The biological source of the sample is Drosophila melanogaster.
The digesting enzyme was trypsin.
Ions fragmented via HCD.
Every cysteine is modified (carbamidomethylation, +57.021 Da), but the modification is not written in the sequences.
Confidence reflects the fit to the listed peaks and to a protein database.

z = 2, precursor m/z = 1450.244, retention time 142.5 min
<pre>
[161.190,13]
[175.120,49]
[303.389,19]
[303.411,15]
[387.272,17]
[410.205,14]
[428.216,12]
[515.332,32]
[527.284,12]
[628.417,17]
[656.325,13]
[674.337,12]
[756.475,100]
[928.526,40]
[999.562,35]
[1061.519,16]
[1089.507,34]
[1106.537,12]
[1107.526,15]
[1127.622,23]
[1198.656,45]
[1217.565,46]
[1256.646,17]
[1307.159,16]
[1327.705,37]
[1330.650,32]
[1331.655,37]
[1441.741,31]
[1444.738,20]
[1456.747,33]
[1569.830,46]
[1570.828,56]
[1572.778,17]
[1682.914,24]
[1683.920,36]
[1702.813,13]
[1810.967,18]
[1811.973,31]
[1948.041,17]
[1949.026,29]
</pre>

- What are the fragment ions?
  - y1 +R, 175.120
- y3 +LV, 387.272
- y5 +GA, 515.332
- y6 +L, 628.417
- y7 +Q, 756.475
- y9 +GD, 928.526
- y10 +A, 999.562
- y11 +Q, 1127.622
- y12 +A, 1198.656
- y13 +E, 1327.705
- y14 +E, 1456.747
- y15 +L, 1569.830
- y16 +I, 1682.914
- y17 +Q, 1810.967
- y18 +H, 1948.041
- b7, 674.337
- b10 +MFH, 1089.507
- b11 +Q, 1217.565
- b12 +I, 1330.650
- b14 +LE, 1572.778
- b5-H2O, 428.216
- b6-H2O, 527.284
- b7-H2O, 656.325
- a10, 1061.519
- b12 iso1, 1331.655
- y15 iso1, 1570.828
- y16 iso1, 1683.920
- y17 iso1, 1811.973

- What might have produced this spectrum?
  STVTGVEMFHQILEEAQAGDQLGALVR
Confidence in the match: 99%

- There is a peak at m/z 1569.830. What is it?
  The signal at m/z 1569.830 is annotated y15: the last 15 residues (LEEAQAGDQLGALVR), charge 1+.